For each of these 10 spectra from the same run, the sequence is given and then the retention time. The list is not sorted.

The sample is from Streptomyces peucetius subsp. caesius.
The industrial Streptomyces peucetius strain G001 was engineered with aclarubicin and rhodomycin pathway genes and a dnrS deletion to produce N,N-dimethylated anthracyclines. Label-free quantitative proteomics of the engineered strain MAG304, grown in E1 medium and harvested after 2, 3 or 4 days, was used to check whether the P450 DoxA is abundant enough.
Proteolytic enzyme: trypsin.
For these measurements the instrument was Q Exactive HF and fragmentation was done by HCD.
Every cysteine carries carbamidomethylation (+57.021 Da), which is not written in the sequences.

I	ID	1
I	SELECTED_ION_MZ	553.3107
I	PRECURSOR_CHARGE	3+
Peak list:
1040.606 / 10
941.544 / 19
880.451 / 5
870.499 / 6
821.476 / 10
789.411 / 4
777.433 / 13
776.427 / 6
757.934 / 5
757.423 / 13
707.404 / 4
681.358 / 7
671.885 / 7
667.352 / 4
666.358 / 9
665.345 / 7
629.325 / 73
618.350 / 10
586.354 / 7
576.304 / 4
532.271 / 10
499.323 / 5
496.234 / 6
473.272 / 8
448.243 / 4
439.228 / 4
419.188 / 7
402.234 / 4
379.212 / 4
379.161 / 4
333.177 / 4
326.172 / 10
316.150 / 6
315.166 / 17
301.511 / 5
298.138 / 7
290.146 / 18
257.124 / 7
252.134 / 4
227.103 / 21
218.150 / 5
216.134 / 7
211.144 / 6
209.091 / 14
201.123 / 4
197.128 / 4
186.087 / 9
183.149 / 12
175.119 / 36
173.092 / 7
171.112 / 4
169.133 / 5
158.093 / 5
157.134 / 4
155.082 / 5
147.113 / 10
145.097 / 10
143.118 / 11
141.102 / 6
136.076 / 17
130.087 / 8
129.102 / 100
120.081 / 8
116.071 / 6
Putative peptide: (ac)-TTASSKVAIKPLEDR, confident, 99%
Fragment annotation: {"116.071": "a(1)", "143.118": "int. VA-28", "145.097": "int. TA-28", "155.082": "int. TA-18", "158.093": "y(1)-17", "171.112": "int. VA", "173.092": "int. TA", "175.119": "y(1)", "183.149": "int. PL-28", "211.144": "int. PL", "216.134": "int. SK", "227.103": "b(2)-18", "290.146": "y(2)", "298.138": "b(3)-18", "315.166": "y(5)^2", "316.150": "b(3)", "379.212": "y(6)^2", "402.234": "int. SSKV", "419.188": "y(3)", "532.271": "y(4)", "629.325": "y(5)", "671.885": "y(12)^2", "707.404": "y(13)^2", "757.423": "y(6)", "757.934": "y(14)^2", "870.499": "y(7)", "941.544": "y(8)", "1040.606": "y(9)"}
Eluted at 32.6 min

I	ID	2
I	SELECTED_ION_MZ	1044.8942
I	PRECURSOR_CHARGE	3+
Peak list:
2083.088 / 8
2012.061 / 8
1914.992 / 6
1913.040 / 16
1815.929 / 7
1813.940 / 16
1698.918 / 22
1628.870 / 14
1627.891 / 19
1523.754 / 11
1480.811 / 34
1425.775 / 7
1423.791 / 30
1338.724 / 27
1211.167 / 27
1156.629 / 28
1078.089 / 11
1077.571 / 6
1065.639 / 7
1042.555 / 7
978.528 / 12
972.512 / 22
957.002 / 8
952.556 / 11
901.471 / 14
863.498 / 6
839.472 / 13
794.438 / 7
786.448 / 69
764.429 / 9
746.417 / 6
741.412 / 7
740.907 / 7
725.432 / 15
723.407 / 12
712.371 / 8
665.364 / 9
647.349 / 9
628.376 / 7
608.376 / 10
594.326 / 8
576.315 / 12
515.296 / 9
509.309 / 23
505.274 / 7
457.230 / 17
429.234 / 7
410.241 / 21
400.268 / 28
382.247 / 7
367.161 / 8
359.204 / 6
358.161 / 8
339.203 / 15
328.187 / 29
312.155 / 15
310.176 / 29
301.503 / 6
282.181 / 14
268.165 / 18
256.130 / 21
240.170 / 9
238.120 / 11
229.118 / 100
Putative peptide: EVVEPGTPGLAAVVDAFGPGILAADGTLDRPK, confident, 99%
Fragment annotation: {"229.118": "b(2)", "238.120": "int. PGT-18", "256.130": "int. PGT", "268.165": "int. PGL", "310.176": "b(3)-18", "328.187": "b(3)", "339.203": "int. PGLA", "400.268": "y(3)", "410.241": "int. PGLAA", "429.234": "a(4)", "457.230": "b(4)", "509.309": "int. PGLAAV", "515.296": "y(4)", "628.376": "y(5)", "740.907": "y(15)^2", "741.412": "y(15)^2 isotope", "786.448": "y(7)", "901.471": "y(8)", "957.002": "y(19)^2", "972.512": "y(9)", "1077.571": "y(22)^2", "1156.629": "y(11)", "1211.167": "y(25)^2", "1338.724": "y(28)^2", "1423.791": "y(14)", "1480.811": "y(15)", "1627.891": "y(16)", "1698.918": "y(17)", "1813.940": "y(18)", "1913.040": "y(19)", "2012.061": "y(20)", "2083.088": "y(21)"}
Eluted at 66.8 min

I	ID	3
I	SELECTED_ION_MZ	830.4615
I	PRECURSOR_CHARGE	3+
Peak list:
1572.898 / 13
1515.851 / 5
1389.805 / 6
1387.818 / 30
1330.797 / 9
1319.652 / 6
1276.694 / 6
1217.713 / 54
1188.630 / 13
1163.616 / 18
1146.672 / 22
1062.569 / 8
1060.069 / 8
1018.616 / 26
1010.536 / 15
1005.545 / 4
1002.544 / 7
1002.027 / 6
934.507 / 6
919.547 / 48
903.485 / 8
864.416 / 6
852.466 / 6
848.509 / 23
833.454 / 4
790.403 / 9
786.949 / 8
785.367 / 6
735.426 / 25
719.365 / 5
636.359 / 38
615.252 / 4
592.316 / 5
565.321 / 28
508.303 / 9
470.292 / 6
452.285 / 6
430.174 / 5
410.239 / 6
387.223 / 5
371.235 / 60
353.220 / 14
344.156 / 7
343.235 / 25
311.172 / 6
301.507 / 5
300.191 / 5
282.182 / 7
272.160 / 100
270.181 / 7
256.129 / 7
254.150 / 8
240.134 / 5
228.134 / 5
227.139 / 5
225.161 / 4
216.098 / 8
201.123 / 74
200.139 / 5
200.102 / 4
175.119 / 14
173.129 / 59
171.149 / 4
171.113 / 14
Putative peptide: TVAVVGTGTMGQGIAQVALVAGHPVR, confident, 99%
Fragment annotation: {"171.113": "int. VA", "173.129": "a(2)", "175.119": "y(1)", "200.102": "int. AQ", "200.139": "int. QV-28", "201.123": "b(2)", "216.098": "int. GTG", "228.134": "int. QV", "254.150": "b(3)-18", "270.181": "int. VAV", "272.160": "b(3)", "353.220": "b(4)-18", "452.285": "b(5)-18", "508.303": "y(4)", "565.321": "y(5)", "636.359": "y(6)", "735.426": "y(7)", "786.949": "y(16)^2", "848.509": "y(8)", "852.466": "y(17)^2", "919.547": "y(9)", "1002.027": "y(21)-17^2", "1010.536": "y(21)^2", "1018.616": "y(10)", "1060.069": "b(23)^2", "1146.672": "y(11)", "1217.713": "y(12)", "1330.797": "y(13)", "1387.818": "y(14)", "1572.898": "y(16)"}
Eluted at 56.3 min

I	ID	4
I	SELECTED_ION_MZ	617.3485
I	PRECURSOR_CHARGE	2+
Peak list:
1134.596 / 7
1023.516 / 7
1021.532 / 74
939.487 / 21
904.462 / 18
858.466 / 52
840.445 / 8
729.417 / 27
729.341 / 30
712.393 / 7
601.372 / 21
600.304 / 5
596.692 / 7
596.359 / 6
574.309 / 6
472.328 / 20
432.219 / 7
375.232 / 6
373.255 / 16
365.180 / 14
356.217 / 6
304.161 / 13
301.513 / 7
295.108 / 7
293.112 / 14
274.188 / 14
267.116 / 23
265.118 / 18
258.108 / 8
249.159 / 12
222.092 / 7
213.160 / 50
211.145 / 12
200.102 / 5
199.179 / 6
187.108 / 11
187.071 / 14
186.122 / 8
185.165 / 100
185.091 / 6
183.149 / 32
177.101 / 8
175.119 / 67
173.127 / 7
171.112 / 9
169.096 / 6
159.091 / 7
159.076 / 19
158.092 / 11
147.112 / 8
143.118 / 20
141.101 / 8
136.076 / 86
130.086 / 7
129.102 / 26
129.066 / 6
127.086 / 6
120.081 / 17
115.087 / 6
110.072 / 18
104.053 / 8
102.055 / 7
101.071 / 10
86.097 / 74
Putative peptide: VLYEQEVVVR, confident, 99%
Fragment annotation: {"86.097": "L/I immonium", "101.071": "Q immonium", "102.055": "E immonium", "136.076": "Y immonium", "158.092": "y(1)-17", "175.119": "y(1)", "185.165": "a(2)", "213.160": "b(2)", "258.108": "int. EQ", "265.118": "int. YE-28", "274.188": "y(2)", "293.112": "int. YE", "356.217": "y(6)-18^2", "373.255": "y(3)", "472.328": "y(4)", "601.372": "y(5)", "712.393": "y(6)-17", "729.417": "y(6)", "840.445": "y(7)-18", "858.466": "y(7)", "1021.532": "y(8)"}
Eluted at 37.9 min

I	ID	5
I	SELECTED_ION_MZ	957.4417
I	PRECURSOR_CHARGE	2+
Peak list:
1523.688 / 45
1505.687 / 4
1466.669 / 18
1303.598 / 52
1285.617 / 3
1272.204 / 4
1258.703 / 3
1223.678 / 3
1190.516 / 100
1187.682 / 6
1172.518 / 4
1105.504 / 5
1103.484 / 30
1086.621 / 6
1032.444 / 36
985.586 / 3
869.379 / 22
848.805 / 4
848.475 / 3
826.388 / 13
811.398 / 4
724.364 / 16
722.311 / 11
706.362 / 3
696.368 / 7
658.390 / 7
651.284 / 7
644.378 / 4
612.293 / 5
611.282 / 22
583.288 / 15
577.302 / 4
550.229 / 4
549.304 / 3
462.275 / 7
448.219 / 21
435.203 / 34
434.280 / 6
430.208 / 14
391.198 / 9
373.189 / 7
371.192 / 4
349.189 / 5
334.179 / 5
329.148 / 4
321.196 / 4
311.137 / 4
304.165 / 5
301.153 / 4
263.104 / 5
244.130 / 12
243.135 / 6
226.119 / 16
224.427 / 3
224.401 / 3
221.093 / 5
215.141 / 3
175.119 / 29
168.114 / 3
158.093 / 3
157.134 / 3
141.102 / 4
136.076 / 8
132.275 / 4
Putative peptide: FDKGYISAYFATDMER, confident, 99%
Fragment annotation: {"136.076": "Y immonium", "158.093": "y(1)-17", "175.119": "y(1)", "221.093": "int. GY", "244.130": "int. DK", "263.104": "b(2)", "301.153": "int. DKG", "304.165": "y(2)", "311.137": "int. YF", "334.179": "int. GYI", "349.189": "int. KGY", "373.189": "b(3)-18", "391.198": "b(3)", "430.208": "b(4)-18", "435.203": "y(3)", "448.219": "b(4)", "462.275": "int. KGYI", "550.229": "y(4)", "583.288": "a(5)", "611.282": "b(5)", "651.284": "y(5)", "696.368": "a(6)", "706.362": "b(6)-18", "722.311": "y(6)", "724.364": "b(6)", "811.398": "b(7)", "826.388": "y(14)^2", "869.379": "y(7)", "1032.444": "y(8)", "1103.484": "y(9)", "1172.518": "y(10)-18", "1190.516": "y(10)", "1303.598": "y(11)", "1466.669": "y(12)", "1505.687": "y(13)-18", "1523.688": "y(13)"}
Eluted at 51.1 min

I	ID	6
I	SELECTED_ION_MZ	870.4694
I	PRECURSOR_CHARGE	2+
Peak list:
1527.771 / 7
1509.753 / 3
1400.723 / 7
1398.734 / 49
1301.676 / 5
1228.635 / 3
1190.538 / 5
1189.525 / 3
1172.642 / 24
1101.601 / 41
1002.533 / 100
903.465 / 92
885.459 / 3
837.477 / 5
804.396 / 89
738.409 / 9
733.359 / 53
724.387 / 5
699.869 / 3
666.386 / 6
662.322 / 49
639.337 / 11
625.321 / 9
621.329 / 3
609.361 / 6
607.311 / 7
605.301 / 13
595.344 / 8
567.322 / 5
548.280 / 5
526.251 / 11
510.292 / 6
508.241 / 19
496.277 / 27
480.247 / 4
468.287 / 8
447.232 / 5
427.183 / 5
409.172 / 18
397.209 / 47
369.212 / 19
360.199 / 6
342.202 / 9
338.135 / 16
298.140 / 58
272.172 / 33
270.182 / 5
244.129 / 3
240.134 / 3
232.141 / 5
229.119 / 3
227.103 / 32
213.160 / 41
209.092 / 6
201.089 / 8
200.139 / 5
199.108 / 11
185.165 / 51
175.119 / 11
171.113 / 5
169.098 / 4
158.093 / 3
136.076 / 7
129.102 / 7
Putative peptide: LVEPEAVVVAAGGTSGAGR, confident, 99%
Fragment annotation: {"158.093": "y(1)-17", "171.113": "int. AV", "175.119": "y(1)", "185.165": "a(2)", "199.108": "int. EP-28", "201.089": "int. EA", "209.092": "int. EP-18", "213.160": "b(2)", "227.103": "int. EP", "229.119": "int. VE", "232.141": "y(2)", "270.182": "int. AVV", "298.140": "int. PEA", "342.202": "b(3)", "360.199": "y(4)", "397.209": "int. PEAV", "427.183": "int. EPEA", "447.232": "y(5)", "496.277": "int. PEAVV", "548.280": "y(6)", "595.344": "int. PEAVVV", "605.301": "y(7)", "621.329": "b(6)-18", "639.337": "b(6)", "662.322": "y(8)", "699.869": "y(16)^2", "733.359": "y(9)", "738.409": "b(7)", "804.396": "y(10)", "837.477": "b(8)", "885.459": "y(11)-18", "903.465": "y(11)", "1002.533": "y(12)", "1101.601": "y(13)", "1172.642": "y(14)", "1301.676": "y(15)", "1398.734": "y(16)", "1527.771": "y(17)"}
Eluted at 44.7 min

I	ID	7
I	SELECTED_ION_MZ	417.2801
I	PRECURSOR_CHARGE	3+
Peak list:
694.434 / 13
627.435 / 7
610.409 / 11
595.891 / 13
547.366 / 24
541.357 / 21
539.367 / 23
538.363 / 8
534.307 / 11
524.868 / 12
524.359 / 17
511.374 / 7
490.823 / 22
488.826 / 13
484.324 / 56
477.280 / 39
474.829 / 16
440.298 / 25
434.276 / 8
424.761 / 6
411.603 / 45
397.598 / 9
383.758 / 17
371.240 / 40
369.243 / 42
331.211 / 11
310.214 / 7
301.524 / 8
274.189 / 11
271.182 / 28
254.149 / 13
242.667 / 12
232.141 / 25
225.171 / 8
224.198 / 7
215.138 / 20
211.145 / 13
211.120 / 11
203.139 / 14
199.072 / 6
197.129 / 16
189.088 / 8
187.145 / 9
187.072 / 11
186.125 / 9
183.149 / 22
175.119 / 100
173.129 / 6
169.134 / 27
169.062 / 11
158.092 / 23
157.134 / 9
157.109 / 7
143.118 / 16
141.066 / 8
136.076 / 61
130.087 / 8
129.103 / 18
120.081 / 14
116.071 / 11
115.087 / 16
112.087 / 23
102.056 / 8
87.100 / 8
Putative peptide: RLLGVARPIVR, confident, 99%
Fragment annotation: {"112.087": "R-17 immonium", "157.109": "y(1)-18", "158.092": "y(1)-17", "175.119": "y(1)", "242.667": "y(4)^2", "274.189": "y(2)", "310.214": "int. PIV", "383.758": "b(7)^2", "411.603": "parent-17^3", "434.276": "y(8)^2", "440.298": "b(4)", "484.324": "y(4)", "488.826": "b(9)^2", "490.823": "y(9)^2", "511.374": "a(5)", "538.363": "b(10)^2", "539.367": "b(5)", "547.366": "y(10)^2", "610.409": "b(6)", "694.434": "y(6)-17"}
Eluted at 31.1 min

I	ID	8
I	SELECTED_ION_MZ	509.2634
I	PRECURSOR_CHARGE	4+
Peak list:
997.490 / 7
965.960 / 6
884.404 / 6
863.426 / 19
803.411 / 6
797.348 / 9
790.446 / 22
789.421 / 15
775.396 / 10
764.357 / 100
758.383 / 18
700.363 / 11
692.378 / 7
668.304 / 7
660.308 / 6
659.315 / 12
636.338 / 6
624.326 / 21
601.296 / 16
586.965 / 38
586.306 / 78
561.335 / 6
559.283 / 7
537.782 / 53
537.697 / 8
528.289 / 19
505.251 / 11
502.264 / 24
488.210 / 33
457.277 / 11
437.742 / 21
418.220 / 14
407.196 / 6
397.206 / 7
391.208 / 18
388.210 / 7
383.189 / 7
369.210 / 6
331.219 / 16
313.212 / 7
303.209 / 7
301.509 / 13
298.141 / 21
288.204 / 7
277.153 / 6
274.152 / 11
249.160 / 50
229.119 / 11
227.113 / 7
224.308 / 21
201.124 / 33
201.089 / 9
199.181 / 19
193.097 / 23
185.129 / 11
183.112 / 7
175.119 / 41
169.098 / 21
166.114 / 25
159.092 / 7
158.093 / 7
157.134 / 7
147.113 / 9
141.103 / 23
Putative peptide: YLSREDVPAEVVESERR, confident, 99%
Fragment annotation: {"141.103": "int. PA-28", "158.093": "y(1)-17", "166.114": "y(2)^2", "169.098": "int. PA", "175.119": "y(1)", "183.112": "int. LS-18", "201.089": "int. AE", "201.124": "int. LS", "229.119": "int. EV", "249.160": "a(2)", "274.152": "y(4)^2", "277.153": "b(2)", "298.141": "int. PAE", "313.212": "y(2)-18", "331.219": "y(2)", "388.210": "y(6)^2", "391.208": "y(10)^3", "397.206": "int. VPAE", "437.742": "y(7)^2", "488.210": "int. SRED", "502.264": "y(8)^2", "537.782": "y(9)^2", "586.306": "y(10)^2", "624.326": "y(16)^3", "659.315": "y(5)-17", "758.383": "y(6)-17", "764.357": "b(6)", "863.426": "b(7)"}
Eluted at 34.1 min

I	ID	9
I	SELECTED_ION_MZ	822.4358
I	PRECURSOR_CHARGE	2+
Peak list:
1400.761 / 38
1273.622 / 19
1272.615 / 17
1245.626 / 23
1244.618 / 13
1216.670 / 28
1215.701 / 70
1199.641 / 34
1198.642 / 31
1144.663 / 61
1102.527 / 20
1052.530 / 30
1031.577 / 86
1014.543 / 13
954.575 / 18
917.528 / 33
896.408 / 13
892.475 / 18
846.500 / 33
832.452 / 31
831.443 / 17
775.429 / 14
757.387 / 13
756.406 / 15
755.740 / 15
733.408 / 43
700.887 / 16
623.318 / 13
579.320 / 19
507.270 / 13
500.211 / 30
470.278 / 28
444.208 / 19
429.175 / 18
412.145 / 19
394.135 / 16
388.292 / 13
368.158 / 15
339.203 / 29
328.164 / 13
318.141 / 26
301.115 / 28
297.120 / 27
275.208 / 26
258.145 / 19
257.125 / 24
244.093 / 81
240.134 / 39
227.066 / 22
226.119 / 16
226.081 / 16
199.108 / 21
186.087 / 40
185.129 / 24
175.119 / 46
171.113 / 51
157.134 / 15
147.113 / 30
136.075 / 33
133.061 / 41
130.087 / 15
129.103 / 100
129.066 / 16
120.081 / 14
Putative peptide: DQGQALNALSEEIKK, confident, 99%
Fragment annotation: {"129.103": "y(1)-18", "130.087": "y(1)-17", "147.113": "y(1)", "226.081": "b(2)-18", "227.066": "b(2)-17", "244.093": "b(2)", "257.125": "int. GQA", "275.208": "y(2)", "301.115": "b(3)", "388.292": "y(3)", "412.145": "b(4)-17", "429.175": "b(4)", "500.211": "b(5)", "700.887": "y(13)^2", "733.408": "y(6)", "756.406": "y(14)-17^2", "846.500": "y(7)", "917.528": "y(8)", "1014.543": "y(9)-17", "1031.577": "y(9)", "1144.663": "y(10)", "1215.701": "y(11)", "1400.761": "y(13)"}
Eluted at 41.8 min

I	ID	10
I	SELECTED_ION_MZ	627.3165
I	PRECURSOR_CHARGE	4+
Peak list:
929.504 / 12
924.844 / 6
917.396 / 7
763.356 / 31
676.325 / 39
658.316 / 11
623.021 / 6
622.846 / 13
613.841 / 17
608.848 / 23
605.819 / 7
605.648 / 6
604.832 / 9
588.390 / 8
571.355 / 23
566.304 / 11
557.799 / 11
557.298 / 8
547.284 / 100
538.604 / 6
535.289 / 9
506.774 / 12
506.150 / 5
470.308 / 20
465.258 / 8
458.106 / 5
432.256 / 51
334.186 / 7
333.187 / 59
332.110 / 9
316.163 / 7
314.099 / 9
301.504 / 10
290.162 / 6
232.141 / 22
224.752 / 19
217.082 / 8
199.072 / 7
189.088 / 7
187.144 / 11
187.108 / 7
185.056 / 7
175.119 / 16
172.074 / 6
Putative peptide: RVTITKDDTTIVDGGGNSEDVTGR, confident, 99%
Fragment annotation: {"175.119": "y(1)", "189.088": "int. DT-28", "199.072": "int. DT-18", "217.082": "int. DT", "232.141": "y(2)", "314.099": "int. DDT-18", "316.163": "y(3)-17", "332.110": "int. DDT", "333.187": "y(3)", "432.256": "y(4)", "465.258": "b(8)^2", "470.308": "b(4)", "506.774": "b(9)-18^2", "547.284": "y(5)", "557.298": "b(10)-18^2", "557.799": "b(10)-18^2 isotope", "566.304": "b(10)^2", "571.355": "b(5)", "613.841": "b(11)-18^2", "622.846": "b(11)^2", "658.316": "y(6)-18", "676.325": "y(6)", "763.356": "y(7)", "917.396": "y(9)-17", "929.504": "b(8)"}
Eluted at 30.7 min